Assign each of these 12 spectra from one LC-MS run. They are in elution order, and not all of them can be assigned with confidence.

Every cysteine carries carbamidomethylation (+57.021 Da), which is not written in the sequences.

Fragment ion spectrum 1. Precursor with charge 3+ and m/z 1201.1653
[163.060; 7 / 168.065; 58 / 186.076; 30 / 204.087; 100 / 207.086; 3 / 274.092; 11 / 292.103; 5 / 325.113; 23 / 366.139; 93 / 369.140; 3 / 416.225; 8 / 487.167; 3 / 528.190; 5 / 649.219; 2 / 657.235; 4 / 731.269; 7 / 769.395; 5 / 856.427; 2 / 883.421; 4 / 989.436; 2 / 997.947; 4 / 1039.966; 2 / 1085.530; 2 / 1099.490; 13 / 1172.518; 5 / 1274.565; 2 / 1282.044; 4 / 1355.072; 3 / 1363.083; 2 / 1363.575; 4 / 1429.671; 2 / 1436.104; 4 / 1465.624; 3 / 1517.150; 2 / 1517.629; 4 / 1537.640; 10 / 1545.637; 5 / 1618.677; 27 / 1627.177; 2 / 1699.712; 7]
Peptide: AQHNDSEQTQSPQQPGSR, glycosylated (about 1607 Da of glycan, composition uncertain) (90%)
Identified fragments:
[163.060; 7 unknown / 168.065; 58 HexNAc-2H2O / 186.076; 30 HexNAc-H2O / 204.087; 100 HexNAc / 207.086; 3 unknown / 274.092; 11 unknown / 292.103; 5 unknown / 325.113; 23 unknown / 366.139; 93 HexHexNAc / 369.140; 3 unknown / 416.225; 8 y4 / 487.167; 3 unknown / 528.190; 5 Hex2HexNAc / 649.219; 2 unknown / 657.235; 4 unknown / 731.269; 7 unknown / 769.395; 5 y7 / 856.427; 2 y8 / 883.421; 4 unknown / 989.436; 2 unknown / 997.947; 4 Y0^2 / 1039.966; 2 unknown / 1085.530; 2 y10 / 1099.490; 13 Y1^2 / 1172.518; 5 Y1+Fuc^2 / 1274.565; 2 unknown / 1282.044; 4 Y3^2 / 1355.072; 3 unknown / 1363.083; 2 Y4^2 / 1363.575; 4 Y4^2+i / 1429.671; 2 y13 / 1436.104; 4 unknown / 1465.624; 3 unknown / 1517.150; 2 unknown / 1517.629; 4 unknown / 1537.640; 10 unknown / 1545.637; 5 unknown / 1618.677; 27 unknown / 1627.177; 2 unknown / 1699.712; 7 unknown]

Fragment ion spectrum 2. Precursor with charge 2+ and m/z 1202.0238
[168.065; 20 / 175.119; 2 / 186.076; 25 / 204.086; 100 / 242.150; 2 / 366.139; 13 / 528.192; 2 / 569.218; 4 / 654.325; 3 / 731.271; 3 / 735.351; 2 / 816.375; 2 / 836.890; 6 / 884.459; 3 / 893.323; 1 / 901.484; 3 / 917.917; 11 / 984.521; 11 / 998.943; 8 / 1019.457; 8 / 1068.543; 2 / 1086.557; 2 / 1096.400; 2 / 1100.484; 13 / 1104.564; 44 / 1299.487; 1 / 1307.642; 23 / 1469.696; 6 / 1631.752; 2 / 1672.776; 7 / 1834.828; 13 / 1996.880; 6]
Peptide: LQLSNGN(+1501.56)R (90%)
Identified fragments:
[168.065; 20 HexNAc-2H2O / 175.119; 2 y1 / 186.076; 25 HexNAc-H2O / 204.086; 100 HexNAc / 242.150; 2 b2 / 366.139; 13 HexHexNAc / 528.192; 2 Hex2HexNAc / 569.218; 4 unknown / 654.325; 3 Y2^2 / 731.271; 3 unknown / 735.351; 2 Y3^2 / 816.375; 2 Y4^2 / 836.890; 6 unknown / 884.459; 3 unknown / 893.323; 1 unknown / 901.484; 3 Y0 / 917.917; 11 unknown / 984.521; 11 unknown / 998.943; 8 unknown / 1019.457; 8 unknown / 1068.543; 2 unknown / 1086.557; 2 unknown / 1096.400; 2 unknown / 1100.484; 13 unknown / 1104.564; 44 Y1 / 1299.487; 1 unknown / 1307.642; 23 Y2 / 1469.696; 6 Y3 / 1631.752; 2 Y4 / 1672.776; 7 unknown / 1834.828; 13 unknown / 1996.880; 6 unknown]

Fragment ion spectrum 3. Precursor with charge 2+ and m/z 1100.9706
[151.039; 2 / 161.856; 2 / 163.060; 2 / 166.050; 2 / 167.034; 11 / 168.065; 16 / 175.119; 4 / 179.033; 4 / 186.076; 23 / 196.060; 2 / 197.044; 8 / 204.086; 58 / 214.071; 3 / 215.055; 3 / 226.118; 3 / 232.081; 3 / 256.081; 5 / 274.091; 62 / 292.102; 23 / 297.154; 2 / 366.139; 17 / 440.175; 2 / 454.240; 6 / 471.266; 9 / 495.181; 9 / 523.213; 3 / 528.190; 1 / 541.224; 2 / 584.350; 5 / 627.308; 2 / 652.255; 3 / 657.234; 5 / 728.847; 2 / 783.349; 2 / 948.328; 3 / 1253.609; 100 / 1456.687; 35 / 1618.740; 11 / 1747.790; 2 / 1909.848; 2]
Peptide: no confident match

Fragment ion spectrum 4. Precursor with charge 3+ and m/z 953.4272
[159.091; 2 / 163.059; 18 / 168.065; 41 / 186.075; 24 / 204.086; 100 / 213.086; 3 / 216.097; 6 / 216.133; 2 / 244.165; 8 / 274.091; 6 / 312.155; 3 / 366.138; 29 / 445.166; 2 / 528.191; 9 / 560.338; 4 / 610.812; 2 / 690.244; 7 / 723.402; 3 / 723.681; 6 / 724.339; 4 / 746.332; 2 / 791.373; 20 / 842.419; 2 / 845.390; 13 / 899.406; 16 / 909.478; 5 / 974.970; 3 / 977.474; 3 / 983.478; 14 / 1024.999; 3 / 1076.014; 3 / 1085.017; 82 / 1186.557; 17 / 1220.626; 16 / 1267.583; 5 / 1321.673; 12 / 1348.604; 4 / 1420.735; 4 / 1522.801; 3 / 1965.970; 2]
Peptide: SQNDTVTPDVWYTSKPK plus an N-glycan near 892 Da; its composition is open (90%)
Identified fragments:
[159.091; 2 imm. W / 163.059; 18 unknown / 168.065; 41 HexNAc-2H2O / 186.075; 24 HexNAc-H2O / 204.086; 100 HexNAc / 213.086; 3 internal PD / 216.097; 6 b2 / 216.133; 2 internal SK / 244.165; 8 y2 / 274.091; 6 unknown / 312.155; 3 internal PDV / 366.138; 29 HexHexNAc / 445.166; 2 b4 / 528.191; 9 Hex2HexNAc / 560.338; 4 y5 / 610.812; 2 y10^2 / 690.244; 7 unknown / 723.402; 3 y6 / 723.681; 6 Y1^3 / 724.339; 4 unknown / 746.332; 2 b7 / 791.373; 20 Y2^3 / 842.419; 2 unknown / 845.390; 13 Y3^3 / 899.406; 16 Y4^3 / 909.478; 5 y7 / 974.970; 3 unknown / 977.474; 3 unknown / 983.478; 14 Y0^2 / 1024.999; 3 unknown / 1076.014; 3 unknown / 1085.017; 82 Y1^2 / 1186.557; 17 Y2^2 / 1220.626; 16 y10 / 1267.583; 5 Y3^2 / 1321.673; 12 y11 / 1348.604; 4 Y4^2 / 1420.735; 4 y12 / 1522.801; 3 unknown / 1965.970; 2 unknown]

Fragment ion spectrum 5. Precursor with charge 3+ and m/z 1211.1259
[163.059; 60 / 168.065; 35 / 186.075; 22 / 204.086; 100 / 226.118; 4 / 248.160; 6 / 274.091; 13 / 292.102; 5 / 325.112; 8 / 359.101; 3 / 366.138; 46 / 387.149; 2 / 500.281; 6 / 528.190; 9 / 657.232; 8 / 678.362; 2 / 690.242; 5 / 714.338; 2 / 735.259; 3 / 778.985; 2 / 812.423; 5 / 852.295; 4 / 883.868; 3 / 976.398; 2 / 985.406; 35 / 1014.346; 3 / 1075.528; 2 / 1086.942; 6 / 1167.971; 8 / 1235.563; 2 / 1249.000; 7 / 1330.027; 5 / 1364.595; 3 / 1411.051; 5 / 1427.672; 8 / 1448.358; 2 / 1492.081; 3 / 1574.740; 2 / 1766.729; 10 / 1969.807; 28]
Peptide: unassigned

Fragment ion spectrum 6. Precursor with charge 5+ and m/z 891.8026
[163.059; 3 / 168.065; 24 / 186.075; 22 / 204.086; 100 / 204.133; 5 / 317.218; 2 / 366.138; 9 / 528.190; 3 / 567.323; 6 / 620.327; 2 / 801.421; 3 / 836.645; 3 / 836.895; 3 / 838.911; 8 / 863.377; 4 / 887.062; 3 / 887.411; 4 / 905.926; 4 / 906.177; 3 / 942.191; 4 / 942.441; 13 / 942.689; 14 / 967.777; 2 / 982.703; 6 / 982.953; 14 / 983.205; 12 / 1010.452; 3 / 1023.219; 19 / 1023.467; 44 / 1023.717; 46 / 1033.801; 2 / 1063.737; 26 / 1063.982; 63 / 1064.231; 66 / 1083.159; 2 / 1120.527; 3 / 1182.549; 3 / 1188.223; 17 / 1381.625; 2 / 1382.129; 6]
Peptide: VVRPDSELGERPPEDN(+1095.40)QSFQYDHEAFLGK (90%)
Identified fragments:
[163.059; 3 unknown / 168.065; 24 HexNAc-2H2O / 186.075; 22 HexNAc-H2O / 204.086; 100 HexNAc / 204.133; 5 y2 / 317.218; 2 y3 / 366.138; 9 HexHexNAc / 528.190; 3 Hex2HexNAc / 567.323; 6 b5 / 620.327; 2 unknown / 801.421; 3 y7 / 836.645; 3 unknown / 836.895; 3 unknown / 838.911; 8 b15^2 / 863.377; 4 unknown / 887.062; 3 unknown / 887.411; 4 unknown / 905.926; 4 unknown / 906.177; 3 unknown / 942.191; 4 Y2^4 / 942.441; 13 Y2^4+i / 942.689; 14 Y2^4+2i / 967.777; 2 unknown / 982.703; 6 Y3^4 / 982.953; 14 Y3^4+i / 983.205; 12 Y3^4+2i / 1010.452; 3 unknown / 1023.219; 19 Y4^4 / 1023.467; 44 Y4^4+i / 1023.717; 46 Y4^4+2i / 1033.801; 2 unknown / 1063.737; 26 Y5^4 / 1063.982; 63 Y5^4+i / 1064.231; 66 Y5^4+2i / 1083.159; 2 unknown / 1120.527; 3 Y0^3 / 1182.549; 3 unknown / 1188.223; 17 Y1^3 / 1381.625; 2 unknown / 1382.129; 6 unknown]

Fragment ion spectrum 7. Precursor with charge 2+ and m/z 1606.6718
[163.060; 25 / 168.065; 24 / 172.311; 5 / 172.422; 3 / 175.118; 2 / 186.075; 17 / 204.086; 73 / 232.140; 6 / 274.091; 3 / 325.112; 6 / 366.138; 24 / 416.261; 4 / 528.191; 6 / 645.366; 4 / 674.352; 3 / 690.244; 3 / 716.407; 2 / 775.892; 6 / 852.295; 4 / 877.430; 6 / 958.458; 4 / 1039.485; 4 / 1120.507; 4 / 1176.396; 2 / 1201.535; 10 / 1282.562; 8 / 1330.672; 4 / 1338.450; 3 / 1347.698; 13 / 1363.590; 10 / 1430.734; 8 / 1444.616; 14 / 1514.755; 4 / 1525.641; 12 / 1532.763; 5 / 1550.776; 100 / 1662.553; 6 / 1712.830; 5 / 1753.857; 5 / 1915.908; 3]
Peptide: ALGFENATQALGR plus an N-glycan near 1865 Da; its composition is open (90%)
Identified fragments:
[163.060; 25 unknown / 168.065; 24 HexNAc-2H2O / 172.311; 5 unknown / 172.422; 3 unknown / 175.118; 2 y1 / 186.075; 17 HexNAc-H2O / 204.086; 73 HexNAc / 232.140; 6 y2 / 274.091; 3 unknown / 325.112; 6 unknown / 366.138; 24 HexHexNAc / 416.261; 4 y4 / 528.191; 6 Hex2HexNAc / 645.366; 4 y6 / 674.352; 3 Y0^2 / 690.244; 3 unknown / 716.407; 2 y7 / 775.892; 6 Y1^2 / 852.295; 4 unknown / 877.430; 6 Y2^2 / 958.458; 4 Y3^2 / 1039.485; 4 Y4^2 / 1120.507; 4 Y5^2 / 1176.396; 2 unknown / 1201.535; 10 unknown / 1282.562; 8 unknown / 1330.672; 4 unknown / 1338.450; 3 unknown / 1347.698; 13 Y0 / 1363.590; 10 unknown / 1430.734; 8 unknown / 1444.616; 14 unknown / 1514.755; 4 unknown / 1525.641; 12 unknown / 1532.763; 5 unknown / 1550.776; 100 Y1 / 1662.553; 6 unknown / 1712.830; 5 unknown / 1753.857; 5 Y2 / 1915.908; 3 Y3]

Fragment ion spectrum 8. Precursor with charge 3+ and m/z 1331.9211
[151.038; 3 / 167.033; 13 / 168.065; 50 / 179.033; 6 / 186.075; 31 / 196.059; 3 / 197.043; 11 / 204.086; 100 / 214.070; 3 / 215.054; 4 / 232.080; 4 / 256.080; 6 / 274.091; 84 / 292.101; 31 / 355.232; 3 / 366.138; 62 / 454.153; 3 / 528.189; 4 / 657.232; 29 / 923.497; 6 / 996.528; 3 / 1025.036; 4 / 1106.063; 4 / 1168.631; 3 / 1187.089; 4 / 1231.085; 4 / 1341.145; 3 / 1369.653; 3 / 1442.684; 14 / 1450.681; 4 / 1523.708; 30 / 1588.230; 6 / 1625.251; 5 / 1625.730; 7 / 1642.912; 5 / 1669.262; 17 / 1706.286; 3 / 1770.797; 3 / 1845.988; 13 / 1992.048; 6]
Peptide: unidentified

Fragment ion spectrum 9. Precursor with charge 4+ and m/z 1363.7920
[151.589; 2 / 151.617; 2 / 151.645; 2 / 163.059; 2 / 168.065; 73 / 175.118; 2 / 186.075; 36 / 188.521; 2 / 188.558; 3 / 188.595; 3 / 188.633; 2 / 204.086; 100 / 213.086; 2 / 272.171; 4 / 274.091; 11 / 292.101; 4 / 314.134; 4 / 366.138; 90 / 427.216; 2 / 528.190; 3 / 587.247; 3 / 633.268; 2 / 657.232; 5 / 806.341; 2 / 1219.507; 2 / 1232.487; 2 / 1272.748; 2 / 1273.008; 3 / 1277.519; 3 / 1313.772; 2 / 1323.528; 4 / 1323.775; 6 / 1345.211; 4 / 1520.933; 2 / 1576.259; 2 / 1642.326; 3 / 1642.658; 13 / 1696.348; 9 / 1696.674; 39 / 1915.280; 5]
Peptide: no reliable match

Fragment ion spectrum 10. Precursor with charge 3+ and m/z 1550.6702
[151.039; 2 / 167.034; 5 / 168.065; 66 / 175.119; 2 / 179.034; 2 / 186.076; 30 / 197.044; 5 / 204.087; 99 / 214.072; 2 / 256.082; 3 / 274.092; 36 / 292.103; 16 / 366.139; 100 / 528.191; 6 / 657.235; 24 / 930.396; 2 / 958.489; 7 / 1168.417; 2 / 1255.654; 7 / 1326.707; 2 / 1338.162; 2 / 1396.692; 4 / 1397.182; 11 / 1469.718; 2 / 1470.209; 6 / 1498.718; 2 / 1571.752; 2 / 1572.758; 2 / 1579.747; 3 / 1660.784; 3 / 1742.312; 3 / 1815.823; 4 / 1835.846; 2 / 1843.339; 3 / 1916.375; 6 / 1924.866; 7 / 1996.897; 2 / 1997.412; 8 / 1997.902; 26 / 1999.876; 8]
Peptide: not identified

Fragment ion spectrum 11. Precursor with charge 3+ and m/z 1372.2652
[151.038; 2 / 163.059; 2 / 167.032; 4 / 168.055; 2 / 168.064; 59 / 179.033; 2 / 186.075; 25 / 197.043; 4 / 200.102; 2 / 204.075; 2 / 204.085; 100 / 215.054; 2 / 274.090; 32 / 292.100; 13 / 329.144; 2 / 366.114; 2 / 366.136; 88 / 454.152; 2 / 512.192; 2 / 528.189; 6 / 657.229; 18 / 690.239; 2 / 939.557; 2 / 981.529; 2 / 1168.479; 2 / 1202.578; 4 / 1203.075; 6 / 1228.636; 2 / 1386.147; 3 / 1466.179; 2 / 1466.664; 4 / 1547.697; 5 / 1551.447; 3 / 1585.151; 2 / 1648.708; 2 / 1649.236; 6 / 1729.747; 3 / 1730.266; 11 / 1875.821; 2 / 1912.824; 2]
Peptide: no reliable match

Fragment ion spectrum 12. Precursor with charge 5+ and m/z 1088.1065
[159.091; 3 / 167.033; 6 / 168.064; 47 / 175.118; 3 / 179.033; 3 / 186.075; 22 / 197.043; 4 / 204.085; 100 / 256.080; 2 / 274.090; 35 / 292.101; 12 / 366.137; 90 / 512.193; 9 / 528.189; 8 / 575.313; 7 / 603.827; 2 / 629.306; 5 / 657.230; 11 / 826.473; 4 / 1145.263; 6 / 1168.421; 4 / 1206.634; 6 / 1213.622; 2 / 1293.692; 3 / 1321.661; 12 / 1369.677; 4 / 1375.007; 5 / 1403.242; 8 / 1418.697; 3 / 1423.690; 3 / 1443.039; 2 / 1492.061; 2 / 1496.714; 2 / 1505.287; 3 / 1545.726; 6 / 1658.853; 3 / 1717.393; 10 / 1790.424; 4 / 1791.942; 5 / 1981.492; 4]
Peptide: no peptide assigned

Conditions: Proteins digested either in solution (ISD) or by protein aggregation capture (PAC); optional plasma pretreatments coded SMSC and RPR; LC-MS/MS proteomics. Protease for the digest: trypsin. Fragmented using HCD.